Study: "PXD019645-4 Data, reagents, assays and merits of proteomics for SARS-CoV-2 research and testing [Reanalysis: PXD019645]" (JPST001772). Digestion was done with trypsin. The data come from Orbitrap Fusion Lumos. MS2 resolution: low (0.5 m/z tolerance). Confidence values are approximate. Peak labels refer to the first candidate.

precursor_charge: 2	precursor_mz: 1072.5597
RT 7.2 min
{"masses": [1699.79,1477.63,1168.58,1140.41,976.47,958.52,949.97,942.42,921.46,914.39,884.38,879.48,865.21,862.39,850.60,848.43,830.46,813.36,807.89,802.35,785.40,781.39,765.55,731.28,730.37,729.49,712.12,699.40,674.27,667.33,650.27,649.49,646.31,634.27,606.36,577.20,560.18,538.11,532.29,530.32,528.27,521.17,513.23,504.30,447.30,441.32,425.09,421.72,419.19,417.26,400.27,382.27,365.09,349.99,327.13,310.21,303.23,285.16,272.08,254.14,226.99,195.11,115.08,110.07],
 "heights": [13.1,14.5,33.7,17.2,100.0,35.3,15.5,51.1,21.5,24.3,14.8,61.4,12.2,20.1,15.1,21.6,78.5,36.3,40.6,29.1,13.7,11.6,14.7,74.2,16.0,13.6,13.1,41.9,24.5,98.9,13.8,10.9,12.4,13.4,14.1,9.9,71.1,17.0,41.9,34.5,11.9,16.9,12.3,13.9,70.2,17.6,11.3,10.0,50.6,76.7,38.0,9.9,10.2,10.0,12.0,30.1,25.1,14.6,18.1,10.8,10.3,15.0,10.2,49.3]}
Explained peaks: 303.23 y3+, 417.26 y4+, 530.32 y5+, 667.33 y6+, 879.48 y8+, 976.47 y9+, 285.16 b3+, 441.32 b4+, 699.40 b6+, 813.36 b7+, 942.42 b8+, 528.27 b9++, 1168.58 b10+, 1477.63 b13+, 807.89 b14++, 949.97 b17++, 513.23 y5-NH3+, 650.27 y6-NH3+, 862.39 y8-NH3+, 785.40 a7+, 914.39 a8+, 921.46 b16++ or y16-H2O++, 110.07 Imm-H
Ranking: {"VANREENEILPPDHLNGVK": 0.99}
Mods: none
Precursor mass error: +1.2 ppm
Share of listed intensity explained: 47%
Bond coverage: 13 of 18
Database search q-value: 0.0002